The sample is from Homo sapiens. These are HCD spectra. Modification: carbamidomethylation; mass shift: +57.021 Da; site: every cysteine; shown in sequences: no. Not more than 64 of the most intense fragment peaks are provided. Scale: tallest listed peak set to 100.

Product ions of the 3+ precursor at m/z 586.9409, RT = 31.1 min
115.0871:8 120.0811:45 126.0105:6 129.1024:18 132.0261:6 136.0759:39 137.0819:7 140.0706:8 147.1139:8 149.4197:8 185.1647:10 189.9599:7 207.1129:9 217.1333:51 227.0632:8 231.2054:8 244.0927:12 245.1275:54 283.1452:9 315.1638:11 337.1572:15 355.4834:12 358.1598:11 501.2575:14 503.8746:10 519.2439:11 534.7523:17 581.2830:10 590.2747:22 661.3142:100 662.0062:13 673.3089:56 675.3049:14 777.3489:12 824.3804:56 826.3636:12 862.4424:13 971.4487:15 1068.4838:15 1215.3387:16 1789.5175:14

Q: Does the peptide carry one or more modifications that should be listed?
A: Negative.

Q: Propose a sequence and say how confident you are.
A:
#1 DMRKCPFYAAEQDK - 0.90

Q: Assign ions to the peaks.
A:
ion	m/z
immonium F	120.0811
y1-H2O	129.1024
immonium Y	136.0759
y1	147.1139
internal PF-CO	217.1333
internal QD	244.0927
internal PF	245.1275
y4	519.2439
y9 2+	534.7523
y5	590.2747
y6	661.3142
y7	824.3804
y8	971.4487
y9	1068.4838

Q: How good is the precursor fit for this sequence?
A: The error is +8.1 ppm relative to the theoretical m/z of 586.9361.